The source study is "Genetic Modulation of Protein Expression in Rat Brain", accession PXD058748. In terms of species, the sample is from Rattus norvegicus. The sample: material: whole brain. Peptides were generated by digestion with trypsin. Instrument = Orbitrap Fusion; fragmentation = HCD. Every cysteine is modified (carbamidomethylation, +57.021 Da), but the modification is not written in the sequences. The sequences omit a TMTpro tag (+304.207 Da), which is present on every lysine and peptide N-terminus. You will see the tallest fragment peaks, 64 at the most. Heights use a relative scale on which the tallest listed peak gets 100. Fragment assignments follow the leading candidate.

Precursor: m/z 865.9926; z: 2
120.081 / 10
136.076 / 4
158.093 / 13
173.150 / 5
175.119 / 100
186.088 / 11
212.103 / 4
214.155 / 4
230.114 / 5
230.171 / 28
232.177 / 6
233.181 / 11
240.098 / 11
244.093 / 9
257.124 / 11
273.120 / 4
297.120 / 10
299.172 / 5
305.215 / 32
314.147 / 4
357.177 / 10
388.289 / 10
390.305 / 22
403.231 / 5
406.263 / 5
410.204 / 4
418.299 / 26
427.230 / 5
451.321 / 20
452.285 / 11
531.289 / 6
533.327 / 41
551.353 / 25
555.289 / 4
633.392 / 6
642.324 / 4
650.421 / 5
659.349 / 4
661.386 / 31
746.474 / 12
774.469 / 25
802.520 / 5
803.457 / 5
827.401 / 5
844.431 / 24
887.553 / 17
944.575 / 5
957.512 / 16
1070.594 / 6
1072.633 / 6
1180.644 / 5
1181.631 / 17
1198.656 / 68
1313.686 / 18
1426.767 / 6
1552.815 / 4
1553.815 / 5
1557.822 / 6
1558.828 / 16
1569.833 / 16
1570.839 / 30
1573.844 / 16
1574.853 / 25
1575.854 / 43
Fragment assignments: y1-NH3 = 158.093 | y1 = 175.119 | GQ internal = 186.088 | DQ internal = 244.093 | QQ internal = 257.124 | y2-NH3 = 273.120 | LGQ internal = 299.172 | intact tag = 305.215 | GQQ internal = 314.147 | DQL internal = 357.177 | a1 = 390.305 | y3 = 403.231 | b1 = 418.299 | LGQQ internal = 427.230 | y4 = 531.289 | b2 = 533.327 | a3 = 633.392 | y5-NH3 = 642.324 | y5 = 659.349 | b3 = 661.386 | a4 = 746.474 | b4 = 774.469 | y7-NH3 = 827.401 | y7 = 844.431 | b5 = 887.553 | b6 = 944.575 | y8 = 957.512 | y9 = 1070.594 | b7 = 1072.633 | y10-H2O = 1180.644 | y10-NH3 = 1181.631 | y10 = 1198.656 | y11 = 1313.686
Peptide: LDQLLGQQQLDR [0.50]; else LDQILGQQQLDR [0.50]
The I/L forms fit the peaks equally well.
Precursor neutral mass: 1729.971 Da